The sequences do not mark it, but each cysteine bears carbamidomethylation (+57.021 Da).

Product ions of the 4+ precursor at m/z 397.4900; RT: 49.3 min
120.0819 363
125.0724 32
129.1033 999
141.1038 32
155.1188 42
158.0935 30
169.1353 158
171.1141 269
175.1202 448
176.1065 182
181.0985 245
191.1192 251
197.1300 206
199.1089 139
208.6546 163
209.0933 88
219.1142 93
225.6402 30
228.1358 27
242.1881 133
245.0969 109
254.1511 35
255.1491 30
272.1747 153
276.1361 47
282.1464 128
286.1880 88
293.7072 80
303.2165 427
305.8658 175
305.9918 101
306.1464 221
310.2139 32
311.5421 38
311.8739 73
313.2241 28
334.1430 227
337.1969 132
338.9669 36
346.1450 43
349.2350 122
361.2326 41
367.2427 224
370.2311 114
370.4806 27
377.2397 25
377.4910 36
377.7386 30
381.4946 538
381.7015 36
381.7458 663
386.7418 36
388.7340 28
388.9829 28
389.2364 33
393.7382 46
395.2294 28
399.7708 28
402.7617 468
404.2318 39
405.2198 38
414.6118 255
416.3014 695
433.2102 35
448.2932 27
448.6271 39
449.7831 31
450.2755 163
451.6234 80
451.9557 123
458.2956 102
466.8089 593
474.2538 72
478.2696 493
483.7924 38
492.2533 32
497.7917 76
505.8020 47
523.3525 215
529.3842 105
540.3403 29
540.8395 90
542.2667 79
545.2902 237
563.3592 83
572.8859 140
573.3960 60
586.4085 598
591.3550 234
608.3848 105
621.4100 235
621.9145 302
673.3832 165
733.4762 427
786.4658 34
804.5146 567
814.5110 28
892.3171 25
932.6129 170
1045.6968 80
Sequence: M[+15.9949]PTPVIKAFGILKR (90%)
Modified residues: oxidation on M1
Chemical formula: C74H127N19O17S
Theoretical neutral mass: 1585.9378 Da
Precursor mass error: -4.3 ppm
Explained intensity: 70%
Cleavages seen: 12 of 13
Neutral mass: 1585.931 Da
Residues whose order the peaks leave open: M1-P2
Interpreted peaks:
120.0819	F immonium
158.0935	y1-17
169.1353	int PV-28
171.1141	int GI
175.1202	y1
181.0985	b2-64
191.1192	int AF-28
197.1300	int PV
199.1089	int PT
208.6546	y3^2+
219.1142	int AF
242.1881	int IK
245.0969	b2
276.1361	int AFG
282.1464	b3-64
286.1880	y2-17
293.7072	y5^2+
303.2165	y2
310.2139	int PVI
311.5421	y8^3+
313.2241	int IKA
346.1450	b3
349.2350	y9^3+
367.2427	y6^2+
381.4946	prec-64^4+
381.7458	prec-64^4+ iso1
395.2294	int PTPV
402.7617	y7^2+
404.2318	int KAFG
414.6118	y11^3+
416.3014	y3
448.2932	y12^3+
448.6271	y12^3+ iso1
458.2956	y8-17^2+
466.8089	y8^2+
478.2696	b5-64
523.3525	y9^2+
529.3842	y4
542.2667	b5
572.8859	y10^2+
586.4085	y5
591.3550	b6-64
621.4100	y11^2+
621.9145	y11^2+ iso1
733.4762	y6
804.5146	y7
932.6129	y8
1045.6968	y9

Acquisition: The sample under study is from Homo sapiens. Cleaved with trypsin. Precursors were fragmented using HCD.